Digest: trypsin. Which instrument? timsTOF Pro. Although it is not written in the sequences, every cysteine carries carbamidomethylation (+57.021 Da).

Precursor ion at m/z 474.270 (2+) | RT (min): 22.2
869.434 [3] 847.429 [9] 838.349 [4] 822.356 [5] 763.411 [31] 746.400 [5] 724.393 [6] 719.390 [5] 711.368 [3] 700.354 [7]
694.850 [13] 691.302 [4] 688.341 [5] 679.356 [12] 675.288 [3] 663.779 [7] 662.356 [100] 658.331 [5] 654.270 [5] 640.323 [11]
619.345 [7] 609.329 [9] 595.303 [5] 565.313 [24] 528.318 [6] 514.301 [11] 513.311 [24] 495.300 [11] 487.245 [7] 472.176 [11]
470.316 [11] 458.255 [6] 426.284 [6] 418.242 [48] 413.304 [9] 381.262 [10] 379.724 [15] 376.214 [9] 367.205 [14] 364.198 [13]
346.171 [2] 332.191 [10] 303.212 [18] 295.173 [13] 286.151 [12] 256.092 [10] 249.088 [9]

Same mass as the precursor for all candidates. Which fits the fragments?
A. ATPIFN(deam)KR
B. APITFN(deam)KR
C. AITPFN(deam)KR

Option C.

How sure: fairly confident, 95%
Fragment matches: 303.212 is y2 +KR; 418.242 is y3 +N(deam); 565.313 is y4 +F; 662.356 is y5 +P; 763.411 is y6 +T